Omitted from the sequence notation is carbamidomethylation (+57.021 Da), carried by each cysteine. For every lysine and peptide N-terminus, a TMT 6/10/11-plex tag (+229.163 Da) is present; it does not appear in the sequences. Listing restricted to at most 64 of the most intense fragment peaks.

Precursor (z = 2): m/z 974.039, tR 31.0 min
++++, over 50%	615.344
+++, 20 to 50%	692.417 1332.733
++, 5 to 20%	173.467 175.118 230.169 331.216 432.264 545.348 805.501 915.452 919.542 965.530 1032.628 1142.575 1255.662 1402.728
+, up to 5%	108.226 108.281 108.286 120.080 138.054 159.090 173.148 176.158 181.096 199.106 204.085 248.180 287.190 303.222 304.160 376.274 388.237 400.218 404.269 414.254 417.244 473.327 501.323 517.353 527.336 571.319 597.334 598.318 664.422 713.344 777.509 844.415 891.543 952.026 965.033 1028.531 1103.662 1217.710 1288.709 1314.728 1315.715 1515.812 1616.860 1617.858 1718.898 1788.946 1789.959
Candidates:
- TTLFLNLANDPTIER, confident, 99%
Chemical formula: C84[13C]4H144N21[15N]O27
Calculated mass: 1946.0676 Da
Bond coverage: 13 of 14
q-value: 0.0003
Neutral mass: 1946.063 Da
Order not shown by the fragments: P11-T12
Peak assignments:
- 120.08: imm(F)
- 175.12: y1
- 181.10: int. PT-H2O
- 199.11: int. PT
- 230.17: intact tag
- 303.22: a1
- 304.16: y2
- 331.22: b1
- 400.22: y3-NH3
- 404.27: a2
- 414.25: b2-H2O
- 417.24: y3
- 432.26: b2
- 517.35: a3
- 527.34: b3-H2O
- 545.35: b3
- 597.33: y5-H2O
- 598.32: y5-NH3
- 615.34: y5
- 664.42: a4
- 692.42: b4
- 713.34: y6-NH3
- 777.51: a5
- 805.50: b5
- 844.42: y7
- 891.54: a6
- 915.45: y8
- 919.54: b6
- 965.03: parent-H2O(2+)
- 965.53: parent-NH3(2+)
- 1028.53: y9
- 1032.63: b7
- 1103.66: b8
- 1142.58: y10
- 1217.71: b9
- 1255.66: y11
- 1314.73: b10-H2O
- 1315.72: b10-NH3
- 1332.73: b10
- 1402.73: y12
- 1515.81: y13
- 1616.86: y14
- 1617.86: y14 isotope

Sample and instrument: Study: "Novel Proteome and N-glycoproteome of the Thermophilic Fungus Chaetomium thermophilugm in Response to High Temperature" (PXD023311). The analysed material came from Thermochaetoides thermophila. Experimental condition: strain: CGMCC 3.17990; material: mycelium; medium: CCM medium; time: 3 days growth; temperature: 30, 50 and 55 °C mixed in one TMT set; fraction: 12. Digestion: trypsin. Fragmentation: HCD; instrument: Q Exactive Plus.